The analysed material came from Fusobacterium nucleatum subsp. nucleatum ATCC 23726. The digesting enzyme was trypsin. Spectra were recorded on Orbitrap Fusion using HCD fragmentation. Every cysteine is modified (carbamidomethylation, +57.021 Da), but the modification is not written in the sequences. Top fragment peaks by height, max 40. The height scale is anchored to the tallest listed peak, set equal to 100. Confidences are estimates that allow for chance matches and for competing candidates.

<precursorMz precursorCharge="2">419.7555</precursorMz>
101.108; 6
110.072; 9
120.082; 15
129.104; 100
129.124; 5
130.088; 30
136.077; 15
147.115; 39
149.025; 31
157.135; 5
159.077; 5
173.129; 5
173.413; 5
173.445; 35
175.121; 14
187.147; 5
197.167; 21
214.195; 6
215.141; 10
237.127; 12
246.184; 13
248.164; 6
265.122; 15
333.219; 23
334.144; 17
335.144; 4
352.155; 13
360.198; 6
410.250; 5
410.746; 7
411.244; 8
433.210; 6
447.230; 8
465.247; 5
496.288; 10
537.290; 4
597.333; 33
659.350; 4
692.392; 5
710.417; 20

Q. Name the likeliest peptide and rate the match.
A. KITYSVK
Match probability: 98%
Close rivals: none in contention

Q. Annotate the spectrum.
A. a1 (101.108); y1-H2O (129.104); y1-NH3 (130.088); imm. Y (136.077); y1 (147.115); a2 (214.195); y2 (246.184); y3 (333.219); TYS-H2O internal (334.144); TYS internal (352.155); precursor-NH3(2+) (411.244); y4 (496.288); y5 (597.333); y6 (710.417)

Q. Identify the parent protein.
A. 4-hydroxy-3-methylbut-2-enyl diphosphate reductase (ispH, Q8RI52), residues 454 to 460.